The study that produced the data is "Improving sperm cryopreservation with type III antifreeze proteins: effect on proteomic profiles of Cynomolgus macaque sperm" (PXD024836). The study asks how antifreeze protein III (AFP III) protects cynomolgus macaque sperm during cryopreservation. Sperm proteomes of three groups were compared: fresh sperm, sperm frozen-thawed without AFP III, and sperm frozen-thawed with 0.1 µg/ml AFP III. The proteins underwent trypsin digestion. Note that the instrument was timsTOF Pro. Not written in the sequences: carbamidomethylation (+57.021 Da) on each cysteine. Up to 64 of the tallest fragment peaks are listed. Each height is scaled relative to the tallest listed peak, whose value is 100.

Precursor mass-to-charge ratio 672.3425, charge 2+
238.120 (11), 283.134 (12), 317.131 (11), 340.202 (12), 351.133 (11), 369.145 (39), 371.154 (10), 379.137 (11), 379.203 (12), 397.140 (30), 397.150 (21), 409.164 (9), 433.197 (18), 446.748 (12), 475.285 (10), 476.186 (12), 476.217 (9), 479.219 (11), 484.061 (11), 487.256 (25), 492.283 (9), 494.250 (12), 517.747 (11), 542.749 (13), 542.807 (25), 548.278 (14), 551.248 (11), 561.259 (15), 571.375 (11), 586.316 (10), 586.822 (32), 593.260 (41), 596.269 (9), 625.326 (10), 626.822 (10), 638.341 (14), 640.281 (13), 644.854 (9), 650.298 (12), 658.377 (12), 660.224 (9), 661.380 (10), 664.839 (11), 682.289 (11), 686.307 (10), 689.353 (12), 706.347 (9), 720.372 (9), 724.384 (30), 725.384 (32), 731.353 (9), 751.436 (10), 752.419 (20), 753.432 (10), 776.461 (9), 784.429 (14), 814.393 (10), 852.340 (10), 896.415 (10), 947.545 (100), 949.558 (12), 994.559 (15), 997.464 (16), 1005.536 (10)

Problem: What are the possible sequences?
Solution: GDSHPVLYQSLK
Confidence: high
Next best: none in contention

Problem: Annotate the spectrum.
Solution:
369.15: a4
379.14: b4-H2O
397.15: b4
475.29: y4
476.19: b5-H2O
542.75: b10 2+
542.81: y9 2+
586.32: y10 2+
593.26: b6
638.34: y5
706.35: b7
751.44: y6
947.55: y8
997.46: b9